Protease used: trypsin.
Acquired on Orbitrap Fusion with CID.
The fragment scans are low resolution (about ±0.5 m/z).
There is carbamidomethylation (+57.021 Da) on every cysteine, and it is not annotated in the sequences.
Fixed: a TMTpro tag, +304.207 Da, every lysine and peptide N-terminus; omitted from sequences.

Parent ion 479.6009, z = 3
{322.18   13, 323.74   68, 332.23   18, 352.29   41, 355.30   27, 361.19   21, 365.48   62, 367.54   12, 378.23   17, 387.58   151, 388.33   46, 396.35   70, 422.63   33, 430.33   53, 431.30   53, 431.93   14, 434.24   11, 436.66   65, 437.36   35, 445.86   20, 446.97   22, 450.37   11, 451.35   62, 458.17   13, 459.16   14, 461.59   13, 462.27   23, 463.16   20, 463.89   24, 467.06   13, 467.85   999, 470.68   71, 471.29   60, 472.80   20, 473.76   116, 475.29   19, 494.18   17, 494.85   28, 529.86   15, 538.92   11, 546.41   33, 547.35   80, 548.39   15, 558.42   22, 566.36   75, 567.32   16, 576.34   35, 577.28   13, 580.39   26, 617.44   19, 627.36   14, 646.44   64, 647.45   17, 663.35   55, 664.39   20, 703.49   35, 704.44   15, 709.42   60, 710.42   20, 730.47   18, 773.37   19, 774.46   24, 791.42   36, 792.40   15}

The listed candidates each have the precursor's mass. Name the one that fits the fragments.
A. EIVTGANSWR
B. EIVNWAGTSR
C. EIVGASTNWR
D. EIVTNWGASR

Answer: C

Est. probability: 99%
Peak assignments:
y2 361.19
y7²⁺ 396.35
b6²⁺ 431.30
precursor-H2O³⁺ 473.76
b2 547.35
b2 iso1 548.39
y4 576.34
y4 iso1 577.28
b3 646.44
b3 iso1 647.45
y5 663.35
y5 iso1 664.39
b4 703.49
b4 iso1 704.44
b5 774.46
y7 791.42
y7 iso1 792.40